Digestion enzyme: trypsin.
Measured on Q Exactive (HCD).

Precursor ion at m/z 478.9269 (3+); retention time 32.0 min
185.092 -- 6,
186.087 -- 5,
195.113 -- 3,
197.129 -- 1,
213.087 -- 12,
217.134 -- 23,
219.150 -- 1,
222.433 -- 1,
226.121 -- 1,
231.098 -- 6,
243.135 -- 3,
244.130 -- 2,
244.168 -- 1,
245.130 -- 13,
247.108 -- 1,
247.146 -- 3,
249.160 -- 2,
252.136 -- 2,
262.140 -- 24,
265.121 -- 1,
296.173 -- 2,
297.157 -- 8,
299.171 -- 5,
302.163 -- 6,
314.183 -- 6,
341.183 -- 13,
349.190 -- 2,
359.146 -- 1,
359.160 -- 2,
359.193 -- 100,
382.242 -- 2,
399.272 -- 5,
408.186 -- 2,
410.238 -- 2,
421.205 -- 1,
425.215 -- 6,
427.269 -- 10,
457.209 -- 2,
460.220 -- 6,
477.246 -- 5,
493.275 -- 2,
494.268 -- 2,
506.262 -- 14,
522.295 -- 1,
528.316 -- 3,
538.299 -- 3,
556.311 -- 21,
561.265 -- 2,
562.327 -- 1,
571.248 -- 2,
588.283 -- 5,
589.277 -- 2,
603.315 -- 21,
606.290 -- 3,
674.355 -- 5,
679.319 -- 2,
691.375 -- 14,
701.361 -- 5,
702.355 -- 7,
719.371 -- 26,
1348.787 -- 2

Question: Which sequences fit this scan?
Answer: KGQIEYIPFPDK (0.99)

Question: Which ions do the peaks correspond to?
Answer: 359.193 [y3] | 719.371 [b6] | 262.140 [y2] | 217.134 [int PF-CO] | 556.311 [b5] | 603.315 [y5] | 691.375 [a6] | 506.262 [y4] | 341.183 [y3-H2O] | 245.130 [int PF] | 213.087 [int PD] | 427.269 [b4] | 297.157 [b3-NH3] | 702.355 [b6-NH3] | 314.183 [b3] | 185.092 [int PD-CO] | 302.163 [y5++] | 399.272 [a4] | 186.087 [int GQ] | 299.171 [int GQI] | 701.361 [b6-H2O] | 538.299 [b5-H2O] | 528.316 [a5] | 243.135 [int IE] | 244.130 [y2-H2O] | 410.238 [b4-NH3] | 296.173 [b3-H2O] | 457.209 [int PFPD]